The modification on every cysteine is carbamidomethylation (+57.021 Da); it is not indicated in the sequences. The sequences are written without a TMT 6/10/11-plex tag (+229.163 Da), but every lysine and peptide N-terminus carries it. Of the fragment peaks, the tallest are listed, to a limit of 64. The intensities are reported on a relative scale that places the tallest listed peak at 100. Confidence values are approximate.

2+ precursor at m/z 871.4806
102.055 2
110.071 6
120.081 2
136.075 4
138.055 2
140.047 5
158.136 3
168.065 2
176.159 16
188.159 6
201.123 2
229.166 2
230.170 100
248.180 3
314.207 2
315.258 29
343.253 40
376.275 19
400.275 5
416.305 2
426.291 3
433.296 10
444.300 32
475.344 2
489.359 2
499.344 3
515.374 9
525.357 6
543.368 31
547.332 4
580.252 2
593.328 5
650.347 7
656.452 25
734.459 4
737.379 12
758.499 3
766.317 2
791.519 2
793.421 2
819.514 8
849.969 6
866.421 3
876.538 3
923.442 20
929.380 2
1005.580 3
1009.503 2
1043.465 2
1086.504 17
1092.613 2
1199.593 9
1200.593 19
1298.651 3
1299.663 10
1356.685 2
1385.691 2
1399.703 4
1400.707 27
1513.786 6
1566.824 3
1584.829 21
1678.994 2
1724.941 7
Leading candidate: ITVLYGESGCGK
Match probability: 0.99
Modifications: only the fixed ones
Formula: C71[13C]8H130N16[15N]2O23S
Precursor mass error: -1.1 ppm
Matched intensity: 69%
Bonds covered: 11 of 11
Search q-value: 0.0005
Taxon: Nematostella vectensis
Order not shown by the fragments: none
Assignments:
m/z 376.275: y1
m/z 433.296: y2
m/z 593.328: y3
m/z 650.347: y4
m/z 737.379: y5
m/z 866.421: y6
m/z 923.442: y7
m/z 1086.504: y8
m/z 1199.593: y9
m/z 1298.651: y10
m/z 1399.703: y11
m/z 343.253: b1
m/z 444.300: b2
m/z 543.368: b3
m/z 656.452: b4
m/z 819.514: b5
m/z 876.538: b6
m/z 1005.580: b7
m/z 1092.613: b8
m/z 426.291: b2-H2O
m/z 525.357: b3-H2O
m/z 315.258: a1
m/z 416.305: a2
m/z 515.374: a3
m/z 791.519: a5
m/z 201.123: int. TV
m/z 314.207: int. TVL
m/z 102.055: Imm-E
m/z 136.075: Imm-Y
m/z 230.170: tag ion

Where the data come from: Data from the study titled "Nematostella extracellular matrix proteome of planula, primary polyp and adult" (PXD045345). Sample from Nematostella vectensis. The enzyme used for digestion was trypsin. Spectra from Q Exactive.